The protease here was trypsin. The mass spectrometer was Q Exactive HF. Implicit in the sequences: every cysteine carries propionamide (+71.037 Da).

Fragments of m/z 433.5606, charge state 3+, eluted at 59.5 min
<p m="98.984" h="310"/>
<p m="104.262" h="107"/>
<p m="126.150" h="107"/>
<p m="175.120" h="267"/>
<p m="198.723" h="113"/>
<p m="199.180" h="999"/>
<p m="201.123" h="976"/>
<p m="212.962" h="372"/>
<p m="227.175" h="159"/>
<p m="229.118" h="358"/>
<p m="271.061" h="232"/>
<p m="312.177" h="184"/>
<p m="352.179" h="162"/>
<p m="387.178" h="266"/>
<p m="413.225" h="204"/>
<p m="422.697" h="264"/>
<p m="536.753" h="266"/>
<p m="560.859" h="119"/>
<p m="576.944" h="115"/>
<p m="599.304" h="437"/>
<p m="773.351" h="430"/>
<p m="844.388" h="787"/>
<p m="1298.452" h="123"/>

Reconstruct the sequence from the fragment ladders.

The precursor's neutral mass is 1297.660 Da, given m/z 433.5606 and charge 3+.

Series: y; read from: C-terminus; start: water plus a proton (19.018):
y1 175.120: +156.102 = R
y2 312.177: +137.057 = H
y3 413.225: +101.048 = T
y4 599.304: +186.079 = W
y5 773.351: +174.047 = C(+71.04)
y6 844.388: +71.037 = A
From the last y ion up to MH+: 454.28 = an unassigned stretch

Result: <gap 454.28>ACWTHR, incomplete where a mass is shown.

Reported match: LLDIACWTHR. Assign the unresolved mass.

Gap 454.28 -> LLDI (454.279)
Its calculated mass is 1297.660 Da, and the precursor gives 1297.660.

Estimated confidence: 0.99
Ions assigned: a2 (199.180) | internal LD-CO (201.123) | y6 (844.388) | y4 (599.304) | y5 (773.351) | internal LD (229.118) | y1 (175.120) | y8^2 (536.753) | y5^2 (387.178) | y6^2 (422.697) | y3 (413.225) | y2 (312.177) | b2 (227.175)